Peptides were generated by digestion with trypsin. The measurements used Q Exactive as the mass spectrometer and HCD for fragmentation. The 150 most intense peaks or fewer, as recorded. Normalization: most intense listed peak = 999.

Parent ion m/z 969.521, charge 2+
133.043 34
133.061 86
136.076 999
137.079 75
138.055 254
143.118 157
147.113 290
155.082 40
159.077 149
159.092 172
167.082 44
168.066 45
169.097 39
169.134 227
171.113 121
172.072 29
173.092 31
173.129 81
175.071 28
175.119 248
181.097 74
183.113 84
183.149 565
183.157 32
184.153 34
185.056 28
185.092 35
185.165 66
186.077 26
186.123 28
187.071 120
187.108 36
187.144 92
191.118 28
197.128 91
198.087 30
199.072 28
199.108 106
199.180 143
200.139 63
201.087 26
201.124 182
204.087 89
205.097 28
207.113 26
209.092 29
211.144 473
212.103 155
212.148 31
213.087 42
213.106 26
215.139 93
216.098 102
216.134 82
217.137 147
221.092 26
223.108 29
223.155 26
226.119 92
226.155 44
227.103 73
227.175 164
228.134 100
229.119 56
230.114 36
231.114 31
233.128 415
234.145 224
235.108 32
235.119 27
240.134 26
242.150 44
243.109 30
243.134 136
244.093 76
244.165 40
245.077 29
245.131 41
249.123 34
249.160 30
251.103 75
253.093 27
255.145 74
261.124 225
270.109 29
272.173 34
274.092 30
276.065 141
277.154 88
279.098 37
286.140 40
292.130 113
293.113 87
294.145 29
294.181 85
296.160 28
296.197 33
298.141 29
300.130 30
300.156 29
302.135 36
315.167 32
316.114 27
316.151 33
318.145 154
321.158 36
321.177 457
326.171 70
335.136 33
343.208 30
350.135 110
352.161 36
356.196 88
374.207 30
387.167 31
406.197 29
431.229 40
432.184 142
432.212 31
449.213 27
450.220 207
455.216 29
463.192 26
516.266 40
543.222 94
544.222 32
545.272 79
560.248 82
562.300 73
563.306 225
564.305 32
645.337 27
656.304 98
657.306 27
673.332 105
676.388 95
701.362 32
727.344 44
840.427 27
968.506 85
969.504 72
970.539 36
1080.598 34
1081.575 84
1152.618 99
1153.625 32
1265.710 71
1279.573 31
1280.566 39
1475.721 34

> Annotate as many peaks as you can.
y(1)+ (147.113); y(2)+ (234.145); y(3)+ (321.177); y(4)+ (450.220); y(5)+ (563.306); y(6)+ (676.388); y(9)+ (1081.575); y(10)+ (1152.618); y(11)+ (1265.710); b(2)+ (211.144); b(3)+ (374.207); b(4)+ (431.229); b(5)+ (545.272); b(6)+ (673.332); y(2)-H2O+ (216.134); y(4)-H2O+ (432.212); b(3)-H2O+ (356.196); b(6)-NH3+ (656.304); b(8)-NH3+ (840.427); a(2)+ (183.149); a(6)+ (645.337); int(GNQ) (300.130); int(PYG) (318.145); int(YGN) (335.136); int(LYQ(deam)) (406.197); int(PYGN) (432.184); int(YGNQ) (463.192); int(PYGNQ) (560.248); immonium Y (136.076); immonium Y isotope (137.079); a(2)+ isotope (184.153); b(2)+ isotope (212.148); y(5)+ isotope (564.305); b(6)-NH3+ isotope (657.306); y(10)+ isotope (1153.625)

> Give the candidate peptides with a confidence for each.
LPYGNQLALYQ(deam)ILESSK
Confidence in the match: 95%

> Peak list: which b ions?
b2, b3, b4, b5 and b6.

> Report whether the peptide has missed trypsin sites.
Zero.